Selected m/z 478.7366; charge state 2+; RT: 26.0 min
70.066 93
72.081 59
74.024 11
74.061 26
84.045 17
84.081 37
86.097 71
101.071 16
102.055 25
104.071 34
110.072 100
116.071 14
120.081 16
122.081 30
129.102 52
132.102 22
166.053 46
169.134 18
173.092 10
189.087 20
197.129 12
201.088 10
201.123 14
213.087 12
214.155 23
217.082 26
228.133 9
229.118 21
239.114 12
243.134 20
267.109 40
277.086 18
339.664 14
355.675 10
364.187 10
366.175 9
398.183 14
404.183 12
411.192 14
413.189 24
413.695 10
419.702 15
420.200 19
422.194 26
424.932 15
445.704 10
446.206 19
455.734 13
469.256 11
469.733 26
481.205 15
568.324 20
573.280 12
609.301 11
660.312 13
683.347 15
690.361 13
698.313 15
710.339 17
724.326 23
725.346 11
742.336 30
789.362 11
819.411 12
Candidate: HEVDKSEL (confidence 99%)
Modified residues: none
Formula: C40H65N11O16
Share of listed intensity explained: 39%
Bond coverage: 6 of 7
Peak annotations:
- 110.07: immonium H
- 86.10: immonium L/I
- 72.08: immonium V
- 267.11: b(2)
- 84.08: immonium K-NH3
- 469.73: precursor-H2O^2+
- 102.06: immonium E
- 413.19: b(7)^2+
- 132.10: y(1)
- 243.13: y(2)-H2O
- 84.05: immonium E-H2O
- 481.21: b(4)
- 339.66: b(6)-H2O^2+
- 690.36: y(6)
- 404.18: b(7)-H2O^2+
- 573.28: y(5)-H2O
- 239.11: a(2)
- 819.41: y(7)
- 609.30: b(5)
- 366.18: b(3)

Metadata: In terms of species, the sample is from Homo sapiens. Sample conditions: strain: HMy2.C1R transfected with HLA-B*40:02; material: B lymphoblastoid cells; extract: HLA class I-bound peptides (W6/32 immunoaffinity, acid elution). Keep in mind that nobody digested this sample with a protease before measuring it. MS instrument: Q Exactive | fragmentation: HCD.